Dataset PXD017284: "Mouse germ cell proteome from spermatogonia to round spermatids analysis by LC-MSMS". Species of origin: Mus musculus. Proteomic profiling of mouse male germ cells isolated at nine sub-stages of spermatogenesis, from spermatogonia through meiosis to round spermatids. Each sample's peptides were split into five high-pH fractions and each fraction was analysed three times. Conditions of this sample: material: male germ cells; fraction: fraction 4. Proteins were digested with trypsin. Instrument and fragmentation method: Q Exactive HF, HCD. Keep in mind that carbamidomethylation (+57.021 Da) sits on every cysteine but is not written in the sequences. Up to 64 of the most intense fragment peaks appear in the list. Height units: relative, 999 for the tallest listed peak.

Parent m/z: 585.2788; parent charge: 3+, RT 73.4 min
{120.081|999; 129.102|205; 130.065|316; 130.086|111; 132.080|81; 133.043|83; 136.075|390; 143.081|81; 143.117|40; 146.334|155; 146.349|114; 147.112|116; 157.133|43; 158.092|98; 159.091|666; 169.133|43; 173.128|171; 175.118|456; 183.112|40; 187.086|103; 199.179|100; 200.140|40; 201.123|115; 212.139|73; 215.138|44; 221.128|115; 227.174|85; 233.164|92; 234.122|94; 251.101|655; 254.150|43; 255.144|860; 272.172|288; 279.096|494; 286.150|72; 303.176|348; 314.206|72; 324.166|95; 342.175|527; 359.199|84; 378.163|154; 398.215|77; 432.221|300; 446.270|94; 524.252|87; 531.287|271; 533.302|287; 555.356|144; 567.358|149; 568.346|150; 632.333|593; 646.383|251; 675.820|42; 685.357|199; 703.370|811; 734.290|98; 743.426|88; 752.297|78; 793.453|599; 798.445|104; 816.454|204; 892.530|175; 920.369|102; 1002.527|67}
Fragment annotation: [(175.118, "y1"), (303.176, "y2"), (432.221, "y3"), (531.287, "y4"), (632.333, "y5"), (703.370, "y6"), (816.454, "y7"), (1002.527, "y8"), (143.081, "b2"), (752.297, "b8"), (158.092, "y1-17"), (286.150, "y2-17"), (685.357, "y6-18"), (798.445, "y7-18"), (734.290, "b8-18"), (920.369, "b9-18"), (173.128, "int(TV-28)"), (183.112, "int(TV-18)"), (201.123, "int(TV)"), (120.081, "Imm-F"), (133.043, "Imm-C(cam)"), (159.091, "Imm-W")]
Ranking: {"AAFGCSGTWLATVEQR": "99%"}
Precursor mass error: -6.1 ppm | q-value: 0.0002 | Observed mass: 1752.815 Da | Order not fixed by the main ion series: F3-T8
Likely also present: DYVFLSSALR (2+), giving b2 279.096, b3 378.163, y4 446.270, y5 533.302, y6 646.383, y7 793.453